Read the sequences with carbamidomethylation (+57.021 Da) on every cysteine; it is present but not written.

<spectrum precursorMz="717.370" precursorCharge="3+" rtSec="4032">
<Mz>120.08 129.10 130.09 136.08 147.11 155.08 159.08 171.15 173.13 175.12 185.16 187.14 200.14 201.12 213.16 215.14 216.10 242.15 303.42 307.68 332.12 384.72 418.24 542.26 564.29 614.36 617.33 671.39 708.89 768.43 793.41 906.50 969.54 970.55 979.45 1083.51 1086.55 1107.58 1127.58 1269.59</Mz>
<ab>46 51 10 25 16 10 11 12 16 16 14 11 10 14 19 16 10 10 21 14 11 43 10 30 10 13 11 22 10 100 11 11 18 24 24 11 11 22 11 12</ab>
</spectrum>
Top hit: GEPEEKLEIEDLPGPVGVSR
Estimated confidence: good
PTMs: none; Monoisotopic mass: 2149.0903 Da; Cleavages seen: 6 of 19; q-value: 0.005; Order taken from the database: G1-D11, P15-V16, G17-S19
Annotated peaks: [(159.08, "a2"), (175.12, "y1"), (307.68, "y6^2+"), (384.72, "y8^2+"), (418.24, "y4"), (614.36, "y6"), (671.39, "y7"), (768.43, "y8"), (1107.58, "y11-H2O"), (1269.59, "b11")]

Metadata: Digestion: trypsin. The technique used to fragment the peptides was HCD.